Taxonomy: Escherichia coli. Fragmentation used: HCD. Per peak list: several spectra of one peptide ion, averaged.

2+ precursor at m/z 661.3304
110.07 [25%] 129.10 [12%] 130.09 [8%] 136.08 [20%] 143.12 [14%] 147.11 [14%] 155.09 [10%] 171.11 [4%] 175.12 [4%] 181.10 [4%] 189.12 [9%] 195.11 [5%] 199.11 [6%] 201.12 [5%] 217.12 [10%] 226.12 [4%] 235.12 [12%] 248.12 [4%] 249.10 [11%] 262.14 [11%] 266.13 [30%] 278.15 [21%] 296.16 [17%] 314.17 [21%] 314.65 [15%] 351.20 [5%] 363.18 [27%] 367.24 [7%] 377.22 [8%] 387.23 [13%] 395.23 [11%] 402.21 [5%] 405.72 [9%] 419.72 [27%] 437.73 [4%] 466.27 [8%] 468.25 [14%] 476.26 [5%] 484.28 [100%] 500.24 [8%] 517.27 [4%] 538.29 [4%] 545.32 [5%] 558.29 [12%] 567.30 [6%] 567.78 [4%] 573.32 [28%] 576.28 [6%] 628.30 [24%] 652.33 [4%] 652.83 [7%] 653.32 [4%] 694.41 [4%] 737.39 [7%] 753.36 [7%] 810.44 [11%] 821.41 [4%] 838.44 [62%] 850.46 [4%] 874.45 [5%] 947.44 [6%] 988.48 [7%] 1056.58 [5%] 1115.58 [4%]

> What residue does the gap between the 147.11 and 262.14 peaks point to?
They sit 115.03 apart, and that matches aspartate (D) (residue mass 115.03).

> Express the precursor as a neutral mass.
Neutral mass = 2 × (m/z − 1.00728) = 1320.646 Da.

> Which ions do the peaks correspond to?
110.07 immonium H; 129.10 y1-H2O; 130.09 y1-NH3; 136.08 immonium Y; 143.12 a2; 147.11 y1; 171.11 b2; 262.14 y2; 437.73 y7++; 538.29 y4; 576.28 y9++; 652.33 parent-H2O++; 652.83 parent-NH3++; 653.32 parent-NH3++ isotope; 737.39 y6; 874.45 y7; 947.44 b8; 988.48 y8

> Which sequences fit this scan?
GIYNHAQYLDK, probability 99%

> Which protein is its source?
Prophage integrase IntS (intS, P37326), residues 358 to 368.

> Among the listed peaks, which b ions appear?
b2 and b8.

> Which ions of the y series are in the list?
y1, y2, y4, y6, y7, y8 and y9.